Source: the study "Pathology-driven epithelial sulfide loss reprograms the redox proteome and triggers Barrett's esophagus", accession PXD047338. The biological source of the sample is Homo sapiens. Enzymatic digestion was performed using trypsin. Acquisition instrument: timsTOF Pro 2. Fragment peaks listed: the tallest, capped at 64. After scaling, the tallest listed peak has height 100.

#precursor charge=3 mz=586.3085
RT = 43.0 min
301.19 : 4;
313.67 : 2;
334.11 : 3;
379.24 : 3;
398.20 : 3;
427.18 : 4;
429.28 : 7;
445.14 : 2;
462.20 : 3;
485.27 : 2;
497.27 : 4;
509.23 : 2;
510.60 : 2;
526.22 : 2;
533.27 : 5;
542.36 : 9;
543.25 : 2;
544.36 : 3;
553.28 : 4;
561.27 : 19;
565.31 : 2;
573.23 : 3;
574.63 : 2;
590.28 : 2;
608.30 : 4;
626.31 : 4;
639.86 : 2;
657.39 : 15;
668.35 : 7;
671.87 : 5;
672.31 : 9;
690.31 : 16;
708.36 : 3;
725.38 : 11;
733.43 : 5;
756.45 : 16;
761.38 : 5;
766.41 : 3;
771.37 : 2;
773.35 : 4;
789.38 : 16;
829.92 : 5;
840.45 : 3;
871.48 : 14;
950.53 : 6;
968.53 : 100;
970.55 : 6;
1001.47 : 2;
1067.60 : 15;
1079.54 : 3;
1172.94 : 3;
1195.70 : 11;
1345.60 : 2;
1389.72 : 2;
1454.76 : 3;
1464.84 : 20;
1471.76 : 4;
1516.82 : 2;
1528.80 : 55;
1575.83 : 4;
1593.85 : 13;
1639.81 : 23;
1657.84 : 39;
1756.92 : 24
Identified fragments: 301.19 = y3 +GPK, 429.28 = y4 +K, 542.36 = y5 +I, 657.39 = y6 +D, 756.45 = y7 +V, 871.48 = y8 +D, 968.53 = y9 +P, 1067.60 = y10 +V, 1195.70 = y11 +K, 671.87 = y12++ +M[+15.9949], 1471.76 = y13 +E, 1528.80 = y14 +G, 1657.84 = y15 +E, 553.28 = y15+++, 690.31 = b6, 789.38 = b7 +V, 950.53 = y9-H2O, 1454.76 = y13-NH3, 1593.85 = y15-CH4SO, 1639.81 = y15-H2O, 626.31 = b6-CH4SO, 725.38 = b7-CH4SO, 771.37 = b7-H2O, 761.38 = a7, 334.11 = internal GEM[+15.9949], 427.18 = internal PDVD, 668.35 = internal PDVDIK
Matches: {"VEGEM[+15.9949]KVPDVDIKGPK": "99%"}
Modified residues: oxidation on M5
Formula: C76H129N19O26S
Theoretical neutral mass: 1755.9077 Da
Intensity explained: 71%
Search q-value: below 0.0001
Precursor neutral mass: 1755.904 Da
Order not shown by the fragments: G14-K16